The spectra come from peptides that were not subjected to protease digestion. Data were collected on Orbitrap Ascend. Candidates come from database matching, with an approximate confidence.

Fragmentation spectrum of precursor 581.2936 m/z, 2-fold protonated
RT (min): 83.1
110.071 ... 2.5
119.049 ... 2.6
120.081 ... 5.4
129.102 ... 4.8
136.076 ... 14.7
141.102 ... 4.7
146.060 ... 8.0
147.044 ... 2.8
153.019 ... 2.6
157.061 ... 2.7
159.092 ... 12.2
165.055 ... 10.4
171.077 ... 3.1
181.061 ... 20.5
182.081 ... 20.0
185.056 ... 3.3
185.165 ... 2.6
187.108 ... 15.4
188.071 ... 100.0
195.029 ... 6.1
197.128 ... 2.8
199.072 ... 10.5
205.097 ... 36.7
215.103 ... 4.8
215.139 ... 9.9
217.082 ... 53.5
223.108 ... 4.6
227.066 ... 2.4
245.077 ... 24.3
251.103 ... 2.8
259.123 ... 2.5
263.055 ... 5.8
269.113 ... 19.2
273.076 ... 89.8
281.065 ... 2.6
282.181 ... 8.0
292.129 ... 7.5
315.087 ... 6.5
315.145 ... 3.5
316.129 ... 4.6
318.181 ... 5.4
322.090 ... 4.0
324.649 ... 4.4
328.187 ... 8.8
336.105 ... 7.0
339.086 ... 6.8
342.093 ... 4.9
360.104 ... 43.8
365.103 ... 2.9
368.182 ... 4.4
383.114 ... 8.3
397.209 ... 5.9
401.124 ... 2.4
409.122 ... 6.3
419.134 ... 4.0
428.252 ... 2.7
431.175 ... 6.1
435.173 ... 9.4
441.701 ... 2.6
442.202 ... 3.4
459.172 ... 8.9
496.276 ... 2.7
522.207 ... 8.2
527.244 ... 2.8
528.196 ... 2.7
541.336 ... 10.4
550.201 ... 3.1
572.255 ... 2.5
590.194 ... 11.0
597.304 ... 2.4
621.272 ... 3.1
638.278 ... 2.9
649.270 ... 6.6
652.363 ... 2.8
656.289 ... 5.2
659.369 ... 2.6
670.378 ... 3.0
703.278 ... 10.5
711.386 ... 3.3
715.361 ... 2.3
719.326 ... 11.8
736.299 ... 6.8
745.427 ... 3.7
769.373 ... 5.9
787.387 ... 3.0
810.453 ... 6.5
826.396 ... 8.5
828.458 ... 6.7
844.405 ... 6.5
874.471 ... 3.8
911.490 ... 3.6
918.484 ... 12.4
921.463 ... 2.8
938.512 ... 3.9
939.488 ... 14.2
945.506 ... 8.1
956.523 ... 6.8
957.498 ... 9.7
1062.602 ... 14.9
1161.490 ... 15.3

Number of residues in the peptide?
10 residues in total.

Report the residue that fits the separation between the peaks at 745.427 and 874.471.
They sit 129.044 apart, and that matches glutamate (E) (residue mass 129.043).

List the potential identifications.
ESAEKEIGLW
Confidence: near certain
Other contenders: none in contention

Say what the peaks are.
205.097 is y1, 318.181 is y2, 745.427 is y6, 874.471 is y7, 945.506 is y8, 217.082 is b2, 787.387 is b7, 844.405 is b8, 957.498 is b9, 199.072 is b2-H2O, 527.244 is b5-H2O, 656.289 is b6-H2O, 769.373 is b7-H2O, 826.396 is b8-H2O, 939.488 is b9-H2O, 428.252 is KEIG internal, 159.092 is imm. W

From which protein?
Nucleoside diphosphate kinase A (NME1, P15531), residues 124 to 133.

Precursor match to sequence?
Using the theoretical m/z of 581.2930, one obtains an error of +1.1 ppm.